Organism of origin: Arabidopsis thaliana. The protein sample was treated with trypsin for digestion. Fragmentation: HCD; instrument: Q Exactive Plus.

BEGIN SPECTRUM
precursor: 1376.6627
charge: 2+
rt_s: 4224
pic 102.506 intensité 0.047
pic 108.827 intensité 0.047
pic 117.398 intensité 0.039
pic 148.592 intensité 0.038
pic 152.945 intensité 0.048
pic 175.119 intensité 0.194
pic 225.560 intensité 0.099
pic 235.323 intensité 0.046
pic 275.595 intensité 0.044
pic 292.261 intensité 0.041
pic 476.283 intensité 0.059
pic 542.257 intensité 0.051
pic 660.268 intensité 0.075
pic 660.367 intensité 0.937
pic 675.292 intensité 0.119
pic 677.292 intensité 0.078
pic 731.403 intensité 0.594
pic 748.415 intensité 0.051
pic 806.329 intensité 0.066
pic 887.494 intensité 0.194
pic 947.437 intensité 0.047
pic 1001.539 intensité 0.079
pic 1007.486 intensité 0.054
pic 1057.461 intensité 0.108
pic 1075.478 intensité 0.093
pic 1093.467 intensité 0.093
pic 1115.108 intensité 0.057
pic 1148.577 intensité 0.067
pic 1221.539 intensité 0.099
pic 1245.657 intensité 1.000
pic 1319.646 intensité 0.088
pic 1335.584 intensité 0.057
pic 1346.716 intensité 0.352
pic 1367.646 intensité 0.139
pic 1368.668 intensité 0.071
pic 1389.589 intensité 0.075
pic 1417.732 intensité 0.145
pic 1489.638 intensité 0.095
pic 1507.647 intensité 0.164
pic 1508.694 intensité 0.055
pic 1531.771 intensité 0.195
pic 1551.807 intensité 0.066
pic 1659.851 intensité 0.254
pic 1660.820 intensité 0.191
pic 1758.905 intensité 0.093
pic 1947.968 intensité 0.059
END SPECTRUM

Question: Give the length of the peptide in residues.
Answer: 25 amino acid residues.

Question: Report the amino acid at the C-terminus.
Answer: Arginine [R].

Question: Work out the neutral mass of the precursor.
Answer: 2751.311 Da, i.e. (m/z − 1.00728) × 2.

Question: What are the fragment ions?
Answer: 1245.657 is y12 | 660.367 is y6 | 731.403 is y7 | 1346.716 is y13 | 1659.851 is y16 | 1531.771 is y15 | 887.494 is y9 | 175.119 is y1 | 1507.647 is b13 | 1417.732 is y14 | 1367.646 is precursor-H2O^2 | 675.292 is b5 | 1221.539 is b10 | 1489.638 is b13-H2O | 1093.467 is b9 | 1075.478 is b9-H2O | 1758.905 is y17 | 1001.539 is y10 | 1389.589 is b12-NH3 | 806.329 is b6 | 476.283 is y4 | 1335.584 is b11 | 542.257 is b4-H2O

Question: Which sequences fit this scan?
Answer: [+42.0106]-SSTK[+114.0429]DMSTVQNATPFNGVAPSTTVR
Reliability: almost certain

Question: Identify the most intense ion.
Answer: What appears at m/z 1245.657 is y12, namely the last 12 residues (PFNGVAPSTTVR), charge 1+.

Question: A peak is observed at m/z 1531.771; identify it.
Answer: The peak at m/z 1531.771 belongs to y15, i.e. the last 15 residues (NATPFNGVAPSTTVR), charge 1+.